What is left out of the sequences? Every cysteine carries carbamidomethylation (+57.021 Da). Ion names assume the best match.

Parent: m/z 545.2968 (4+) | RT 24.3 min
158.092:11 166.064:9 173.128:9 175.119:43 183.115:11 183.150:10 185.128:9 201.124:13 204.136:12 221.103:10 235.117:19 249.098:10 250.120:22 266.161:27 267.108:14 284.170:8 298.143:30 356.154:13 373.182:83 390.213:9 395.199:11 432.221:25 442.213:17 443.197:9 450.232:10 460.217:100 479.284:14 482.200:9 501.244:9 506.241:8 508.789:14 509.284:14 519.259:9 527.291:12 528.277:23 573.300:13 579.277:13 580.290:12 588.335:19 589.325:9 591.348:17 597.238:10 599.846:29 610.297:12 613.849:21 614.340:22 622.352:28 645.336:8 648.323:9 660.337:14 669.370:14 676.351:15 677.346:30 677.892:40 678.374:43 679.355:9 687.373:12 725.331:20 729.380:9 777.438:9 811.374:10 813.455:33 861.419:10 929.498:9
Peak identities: nothing assigned
What it could be: no confident match

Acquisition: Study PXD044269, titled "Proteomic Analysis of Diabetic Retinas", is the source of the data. Sample from Mus musculus. Sample conditions: strain: C57BL/6J; material: retina; extract: global proteome (no glycan enrichment). Proteins were subjected to digestion with trypsin. The mass spectrometer used was LTQ Orbitrap Velos, with HCD as the fragmentation method.